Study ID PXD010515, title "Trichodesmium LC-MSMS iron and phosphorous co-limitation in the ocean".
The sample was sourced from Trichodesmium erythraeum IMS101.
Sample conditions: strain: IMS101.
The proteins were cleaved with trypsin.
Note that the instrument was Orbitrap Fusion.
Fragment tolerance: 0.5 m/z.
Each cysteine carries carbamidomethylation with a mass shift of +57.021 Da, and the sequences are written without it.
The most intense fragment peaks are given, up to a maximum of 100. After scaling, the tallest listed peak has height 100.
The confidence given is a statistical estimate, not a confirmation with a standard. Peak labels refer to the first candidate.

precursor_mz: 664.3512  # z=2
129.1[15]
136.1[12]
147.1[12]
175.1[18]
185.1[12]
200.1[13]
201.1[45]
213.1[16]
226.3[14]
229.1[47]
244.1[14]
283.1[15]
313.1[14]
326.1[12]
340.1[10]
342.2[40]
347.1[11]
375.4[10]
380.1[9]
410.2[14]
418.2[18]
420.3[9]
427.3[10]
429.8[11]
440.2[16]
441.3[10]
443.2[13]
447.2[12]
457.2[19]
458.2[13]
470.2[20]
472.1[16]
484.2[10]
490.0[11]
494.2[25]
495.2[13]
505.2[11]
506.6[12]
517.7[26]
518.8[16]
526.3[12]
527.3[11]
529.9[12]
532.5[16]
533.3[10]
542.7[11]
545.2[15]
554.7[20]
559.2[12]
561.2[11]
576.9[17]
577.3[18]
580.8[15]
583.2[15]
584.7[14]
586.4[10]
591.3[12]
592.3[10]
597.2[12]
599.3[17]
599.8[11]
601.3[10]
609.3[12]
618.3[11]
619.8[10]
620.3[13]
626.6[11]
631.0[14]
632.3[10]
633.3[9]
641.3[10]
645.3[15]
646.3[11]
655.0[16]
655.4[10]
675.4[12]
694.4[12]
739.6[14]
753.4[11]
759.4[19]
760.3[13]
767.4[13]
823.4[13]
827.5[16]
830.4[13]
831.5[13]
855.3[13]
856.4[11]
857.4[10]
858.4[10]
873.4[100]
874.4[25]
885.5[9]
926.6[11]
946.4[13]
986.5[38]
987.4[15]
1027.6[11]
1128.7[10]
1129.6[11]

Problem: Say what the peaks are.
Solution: 175.1 y1 +R | 457.2 y4 +PGQ | 645.3 y6 +TS | 759.4 y7 +N | 873.4 y8 +N | 986.5 y9 +I | 229.1 b2 +DL | 342.2 b3 +L | 440.2 y4-NH3 | 767.4 b7-NH3 | 201.1 a2 | 427.3 a4 | 874.4 y8 isotope | 987.4 y9 isotope

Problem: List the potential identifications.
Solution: DLLINNTSPGQR (0.99)

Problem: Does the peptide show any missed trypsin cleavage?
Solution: Missed cleavages: none.

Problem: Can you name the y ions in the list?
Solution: y1, y4, y6, y7, y8 and y9.

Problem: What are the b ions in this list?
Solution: b2 and b3.

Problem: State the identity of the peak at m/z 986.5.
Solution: The ion observed at m/z 986.5 is y9. It represents the last 9 residues (INNTSPGQR), charge 1+.